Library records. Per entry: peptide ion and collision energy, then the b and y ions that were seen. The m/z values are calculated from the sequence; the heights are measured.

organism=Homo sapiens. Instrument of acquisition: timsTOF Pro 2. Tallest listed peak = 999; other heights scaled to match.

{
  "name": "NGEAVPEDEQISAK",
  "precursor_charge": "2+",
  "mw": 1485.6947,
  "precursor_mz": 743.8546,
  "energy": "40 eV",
  "masses": [301.1143, 305.1819, 372.1514, 418.2660, 471.2198, 546.3246, 675.3672, 790.3941, 919.4367, 1016.4895, 1115.5579, 1186.5950, 1269.5593],
  "heights": [304, 324, 348, 84, 179, 280, 118, 111, 30, 999, 240, 74, 142],
  "annotation": ["b3", "y3", "b4", "y4", "b5", "y5", "y6", "y7", "y8", "y9", "y10", "y11", "b12"]
}

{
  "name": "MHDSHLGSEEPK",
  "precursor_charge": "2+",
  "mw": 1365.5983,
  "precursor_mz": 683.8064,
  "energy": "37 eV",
  "masses": [244.1656, 269.1067, 471.1656, 502.2508, 608.2245, 646.3043, 721.3086, 778.3301, 896.4472, 983.4792, 1098.5062, 1123.4473, 1220.5001, 1235.5651],
  "heights": [719, 730, 999, 806, 677, 591, 537, 215, 827, 462, 763, 687, 279, 644],
  "annotation": ["y2", "b2", "b4", "y4", "b5", "y6", "b6", "b7", "y8", "y9", "y10", "b10", "b11", "y11"]
}

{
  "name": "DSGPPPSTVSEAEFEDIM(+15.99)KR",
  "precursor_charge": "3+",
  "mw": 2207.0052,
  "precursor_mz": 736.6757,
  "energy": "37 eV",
  "masses": [260.0877, 357.1405, 454.1932, 477.7393, 563.3334, 577.7792, 638.2780, 735.3506, 785.8745, 807.4029, 829.3905, 838.3941, 877.9169, 926.4433, 954.4713, 974.9697, 1003.4804, 1046.9965, 1083.5139],
  "heights": [142, 138, 300, 388, 179, 236, 243, 250, 84, 142, 260, 152, 216, 999, 186, 230, 361, 236, 152],
  "annotation": ["b3", "b4", "b5", "y7^2", "y4", "y9^2", "b7", "y12^2", "y13^2", "y6", "y14^2", "b9", "y15^2", "y16^2", "y7", "y17^2", "y18^2", "y19^2", "y8"]
}

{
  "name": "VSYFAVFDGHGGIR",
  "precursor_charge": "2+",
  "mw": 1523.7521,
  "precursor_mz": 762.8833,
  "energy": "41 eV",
  "masses": [402.2459, 497.2395, 539.3049, 568.2766, 596.3263, 667.3450, 711.3533, 858.4217, 929.4404, 957.4901, 1028.5272, 1123.5208, 1175.5956, 1180.5422, 1338.6589, 1425.6909],
  "heights": [368, 66, 966, 539, 579, 467, 999, 618, 158, 723, 500, 480, 559, 289, 256, 296],
  "annotation": ["y4", "b4", "y5", "b5", "y6", "b6", "y7", "y8", "b8", "y9", "y10", "b10", "y11", "b11", "y12", "y13"]
}

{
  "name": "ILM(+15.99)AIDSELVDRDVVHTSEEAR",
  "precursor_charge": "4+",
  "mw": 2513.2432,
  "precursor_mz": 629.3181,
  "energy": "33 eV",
  "masses": [227.1754, 374.2108, 415.1936, 445.2479, 464.7278, 514.2620, 591.2733, 692.3210, 707.3395, 813.4157, 829.3799, 877.9370, 921.4531, 928.4483, 978.9665, 1035.5085, 1071.0271, 1142.5437],
  "heights": [260, 622, 999, 622, 554, 130, 431, 513, 575, 465, 246, 581, 404, 342, 554, 335, 650, 438],
  "annotation": ["b2", "b3", "y7^2", "b4", "y8^2", "y9^2", "y5", "y6", "y12^2", "y14^2", "y7", "y15^2", "y16^2", "y8", "y17^2", "y18^2", "y19^2", "y10"]
}

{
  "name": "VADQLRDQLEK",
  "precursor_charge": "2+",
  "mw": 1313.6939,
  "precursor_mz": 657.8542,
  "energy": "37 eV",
  "masses": [276.1554, 389.2395, 517.2980, 632.3250, 683.3835, 788.4261, 798.4105, 901.5101, 926.4690, 1039.5531, 1144.5957, 1168.5957, 1215.6328],
  "heights": [805, 438, 826, 214, 336, 856, 958, 652, 632, 754, 856, 510, 999],
  "annotation": ["y2", "y3", "y4", "y5", "b6", "y6", "b7", "y7", "b8", "b9", "y9", "b10", "y10"]
}

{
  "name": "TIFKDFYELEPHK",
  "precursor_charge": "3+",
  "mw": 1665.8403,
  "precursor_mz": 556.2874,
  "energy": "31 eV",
  "masses": [284.1717, 381.2245, 510.2671, 531.7664, 589.2798, 605.3293, 623.3511, 653.3273, 726.8615, 752.3937, 752.3978, 783.4036, 915.4570, 915.4611, 1044.5037, 1062.5255, 1157.5878, 1177.5524, 1452.7158],
  "heights": [490, 803, 88, 656, 754, 372, 735, 607, 920, 891, 696, 881, 607, 607, 725, 539, 392, 999, 411],
  "annotation": ["y2", "y3", "y4", "y8^2", "y9^2", "b5", "y5", "y10^2", "y11^2", "y6", "b6", "y12^2", "y7", "b7", "b8", "y8", "b9", "y9", "y11"]
}

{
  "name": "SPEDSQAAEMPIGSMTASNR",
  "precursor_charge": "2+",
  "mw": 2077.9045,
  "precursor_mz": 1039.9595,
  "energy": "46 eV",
  "masses": [376.1939, 429.1616, 447.2310, 715.2893, 915.3690, 1033.5095, 1046.4095, 1164.5500, 1400.5999, 1435.6669],
  "heights": [999, 999, 534, 712, 917, 561, 698, 479, 643, 424],
  "annotation": ["y3", "b4", "y4", "b7", "b9", "y10", "b10", "y11", "b14", "y14"]
}

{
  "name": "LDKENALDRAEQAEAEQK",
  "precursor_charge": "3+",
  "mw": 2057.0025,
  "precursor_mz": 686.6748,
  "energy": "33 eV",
  "masses": [275.1714, 475.2511, 486.2558, 563.7962, 580.2888, 600.2988, 604.2937, 628.3175, 675.3308, 694.3442, 727.8654, 729.8628, 786.8843, 792.3867, 803.3894, 827.9052, 851.4056, 892.4265, 899.4469, 915.4531, 932.4319, 956.4557, 972.9665, 1055.5480, 1126.5851, 1255.6277],
  "heights": [406, 626, 313, 440, 965, 669, 669, 779, 288, 533, 415, 711, 931, 999, 339, 322, 669, 694, 372, 694, 381, 703, 643, 440, 178, 508],
  "annotation": ["y2", "y4", "b4", "b10^2", "y10^2", "b5", "y5", "b11^2", "y6", "y12^2", "b13^2", "y13^2", "y14^2", "b14^2", "y7", "b15^2", "y15^2", "b16^2", "b8", "y16^2", "y8", "b17^2", "y17^2", "b9", "b10", "b11"]
}